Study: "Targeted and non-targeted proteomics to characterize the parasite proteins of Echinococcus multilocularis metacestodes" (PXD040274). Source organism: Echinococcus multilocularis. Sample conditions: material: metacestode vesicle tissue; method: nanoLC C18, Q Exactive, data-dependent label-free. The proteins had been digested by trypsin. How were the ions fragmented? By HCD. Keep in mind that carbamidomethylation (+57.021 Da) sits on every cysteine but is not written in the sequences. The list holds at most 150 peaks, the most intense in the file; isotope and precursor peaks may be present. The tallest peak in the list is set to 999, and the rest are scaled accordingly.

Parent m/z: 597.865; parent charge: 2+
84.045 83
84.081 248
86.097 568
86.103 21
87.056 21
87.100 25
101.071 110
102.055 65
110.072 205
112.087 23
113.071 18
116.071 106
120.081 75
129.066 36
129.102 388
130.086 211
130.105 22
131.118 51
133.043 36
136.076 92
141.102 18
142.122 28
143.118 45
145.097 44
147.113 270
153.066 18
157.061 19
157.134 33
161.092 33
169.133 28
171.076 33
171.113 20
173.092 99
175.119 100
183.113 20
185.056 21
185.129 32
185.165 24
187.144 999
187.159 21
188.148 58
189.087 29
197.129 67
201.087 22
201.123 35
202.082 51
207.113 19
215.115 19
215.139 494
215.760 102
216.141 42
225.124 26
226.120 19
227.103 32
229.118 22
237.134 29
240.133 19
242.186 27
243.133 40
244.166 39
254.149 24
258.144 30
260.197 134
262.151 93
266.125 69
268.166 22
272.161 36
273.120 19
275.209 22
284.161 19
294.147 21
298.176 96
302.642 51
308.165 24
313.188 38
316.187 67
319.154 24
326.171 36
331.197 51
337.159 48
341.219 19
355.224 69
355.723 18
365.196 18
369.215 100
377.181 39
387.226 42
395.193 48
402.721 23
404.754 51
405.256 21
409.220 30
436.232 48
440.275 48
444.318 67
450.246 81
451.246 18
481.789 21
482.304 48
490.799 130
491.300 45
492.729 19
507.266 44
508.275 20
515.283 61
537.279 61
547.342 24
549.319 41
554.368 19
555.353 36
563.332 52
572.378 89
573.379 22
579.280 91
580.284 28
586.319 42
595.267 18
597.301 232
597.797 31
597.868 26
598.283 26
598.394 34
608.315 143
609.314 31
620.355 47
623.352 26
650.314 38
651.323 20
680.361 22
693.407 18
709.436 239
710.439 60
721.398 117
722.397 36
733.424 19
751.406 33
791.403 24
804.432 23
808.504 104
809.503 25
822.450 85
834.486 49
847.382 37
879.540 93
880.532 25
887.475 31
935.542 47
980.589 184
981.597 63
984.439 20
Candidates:
1) TLTAVHQAILK | 0.99
Modifications: none
Elemental formula: C54H95N15O15
Calculated mass: 1193.7132 Da
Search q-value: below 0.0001
Organism: Echinococcus multilocularis
Measured neutral mass: 1193.715 Da
Residues the ladder does not order: none
Fragment matches: 147.113 [y1 +K], 260.197 [y2 +L], 444.318 [y4 +AI], 572.378 [y5 +Q], 709.436 [y6 +H], 355.224 [y6(2+)], 808.504 [y7 +V], 404.754 [y7(2+)], 879.540 [y8 +A], 440.275 [y8(2+)], 980.589 [y9 +T], 490.799 [y9(2+)], 547.342 [y10(2+) +L], 215.139 [b2 +TL], 316.187 [b3 +T], 387.226 [b4 +A], 623.352 [b6 +VH], 751.406 [b7 +Q], 822.450 [b8 +A], 129.102 [y1-18], 130.086 [y1-17], 242.186 [y2-18], 555.353 [y5-17], 481.789 [y9-18(2+)], 197.129 [b2-18], 298.176 [b3-18], 369.215 [b4-18], 804.432 [b8-18], 402.721 [b8-18(2+)], 187.144 [a2], 597.868 [prec(2+)], 143.118 [internal-AV-28], 145.097 [internal-TA-28], 157.134 [internal-AI-28], 171.113 [internal-AV], 173.092 [internal-TA], 185.129 [internal-AI], 237.134 [internal-VH], 254.149 [internal-TAV-18], 266.125 [internal-HQ], 272.161 [internal-TAV], 313.188 [internal-QAI], 337.159 [internal-HQA], 365.196 [internal-VHQ], 409.220 [internal-TAVH], 436.232 [internal-AVHQ], 450.246 [internal-HQAI], 84.045 [imm. Q-17], 84.081 [imm. K-17], 86.097 [imm. L/I], 101.071 [imm. Q], 110.072 [imm. H], 87.100 [imm. L/I isotope], 130.105 [y1-18 isotope], 188.148 [a2 isotope], 216.141 [b2 isotope], 355.723 [y6(2+) isotope], 405.256 [y7(2+) isotope], 451.246 [internal-HQAI isotope], 491.300 [y9(2+) isotope], 573.379 [y5 isotope], 710.439 [y6 isotope], 809.503 [y7 isotope], 981.597 [y9 isotope]